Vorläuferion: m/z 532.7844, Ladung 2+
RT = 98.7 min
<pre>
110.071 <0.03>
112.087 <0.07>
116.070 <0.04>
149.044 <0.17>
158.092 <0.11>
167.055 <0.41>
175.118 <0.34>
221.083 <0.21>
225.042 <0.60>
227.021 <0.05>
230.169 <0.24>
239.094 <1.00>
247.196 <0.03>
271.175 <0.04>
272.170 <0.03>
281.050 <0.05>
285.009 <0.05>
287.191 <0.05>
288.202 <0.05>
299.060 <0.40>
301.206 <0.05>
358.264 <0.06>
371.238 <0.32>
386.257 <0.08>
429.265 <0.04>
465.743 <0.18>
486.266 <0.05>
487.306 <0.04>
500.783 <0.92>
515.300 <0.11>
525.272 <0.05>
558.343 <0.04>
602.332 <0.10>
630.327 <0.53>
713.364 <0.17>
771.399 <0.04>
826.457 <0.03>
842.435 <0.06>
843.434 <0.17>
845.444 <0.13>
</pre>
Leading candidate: [TMT6plex]-GVEDM[Oxidation]LR, near certain
Mods: a TMT 6/10/11-plex tag on the N-terminus and oxidation on M5 | Molecular formula: C41[13C]4H78N11[15N]O15S | Monoisotopic mass: 1063.5535 Da | Error: +0.7 ppm | Matched intensity: 46% | Bonds covered: 6 of 6 | Protein match: Parkin-co-regulated gene product (PACRG, B1B601) | Observed mass: 1063.554 Da | Residues whose order the peaks leave open: none
Marked peaks: [(112.087, "Imm-R-NH3"), (158.092, "y1-NH3+"), (175.118, "y1+"), (230.169, "intact tag"), (271.175, "y2-NH3+"), (287.191, "b1+"), (288.202, "y2+"), (358.264, "a2+"), (371.238, "y3-CH4SO+"), (386.257, "b2+"), (486.266, "y4-CH4SO+"), (487.306, "a3+"), (500.783, "parent-CH4SO++"), (515.300, "b3+"), (602.332, "a4+"), (630.327, "b4+"), (713.364, "b5-CH4SO+")]

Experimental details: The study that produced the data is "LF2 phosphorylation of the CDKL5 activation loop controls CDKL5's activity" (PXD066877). Sample: Chlamydomonas reinhardtii. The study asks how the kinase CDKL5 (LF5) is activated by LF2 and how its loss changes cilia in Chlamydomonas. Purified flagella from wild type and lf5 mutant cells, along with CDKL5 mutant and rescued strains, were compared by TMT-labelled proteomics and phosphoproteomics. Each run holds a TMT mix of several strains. Experimental condition: method: TMT 6-plex, Q Exactive Plus. The protein sample was treated with trypsin for digestion. Acquired with HCD fragmentation.